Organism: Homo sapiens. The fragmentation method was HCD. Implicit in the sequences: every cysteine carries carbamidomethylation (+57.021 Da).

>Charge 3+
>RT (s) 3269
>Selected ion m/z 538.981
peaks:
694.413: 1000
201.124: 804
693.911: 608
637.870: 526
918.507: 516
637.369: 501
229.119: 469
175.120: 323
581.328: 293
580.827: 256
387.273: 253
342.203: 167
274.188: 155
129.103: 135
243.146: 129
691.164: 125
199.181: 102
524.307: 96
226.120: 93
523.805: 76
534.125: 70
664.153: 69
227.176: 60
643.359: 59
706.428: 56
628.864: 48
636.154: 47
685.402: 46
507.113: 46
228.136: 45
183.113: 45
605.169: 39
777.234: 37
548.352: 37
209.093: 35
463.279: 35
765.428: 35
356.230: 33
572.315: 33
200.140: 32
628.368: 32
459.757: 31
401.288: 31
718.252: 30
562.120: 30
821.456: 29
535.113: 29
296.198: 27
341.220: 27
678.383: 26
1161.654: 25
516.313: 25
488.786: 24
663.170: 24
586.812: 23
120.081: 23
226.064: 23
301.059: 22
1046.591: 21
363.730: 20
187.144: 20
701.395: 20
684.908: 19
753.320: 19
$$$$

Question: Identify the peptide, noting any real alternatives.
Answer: DLLINKPDGTFLLR
Match probability: 99%
Close rivals: none

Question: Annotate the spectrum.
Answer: y12++ isotope = 694.413, a2+ = 201.124, y12++ = 693.911, y11++ isotope = 637.870, y8+ = 918.507, y11++ = 637.369, b2+ = 229.119, y1+ = 175.120, y10++ isotope = 581.328, y10++ = 580.827, b3+ = 342.203, NK internal = 243.146, LL-CO internal = 199.181, y9++ isotope = 524.307, y9++ = 523.805, LL internal = 227.176, y6+ = 706.428, y11-H2O++ isotope = 628.864, y12-NH3++ = 685.402, IN internal = 228.136, y4+ = 548.352, INK internal = 356.230, y10-NH3++ = 572.315, IN-CO internal = 200.140, y11-H2O++ = 628.368, y8++ = 459.757, y3+ = 401.288, y7+ = 821.456, LIN internal = 341.220, immonium F = 120.081, y12-H2O++ = 684.908

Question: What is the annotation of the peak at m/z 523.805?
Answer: For m/z 523.805, the assignment is y9++: the last 9 residues (KPDGTFLLR), charge 2+.

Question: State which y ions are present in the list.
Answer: y1, y3, y4, y6, y7, y8, y9, y10, y11 and y12.

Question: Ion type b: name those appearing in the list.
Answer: b2 and b3.

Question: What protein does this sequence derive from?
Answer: Signal transducer and activator of transcription 5A (STAT5A, P42229), residues 605 to 618 (other genes whose proteins hold it: 1).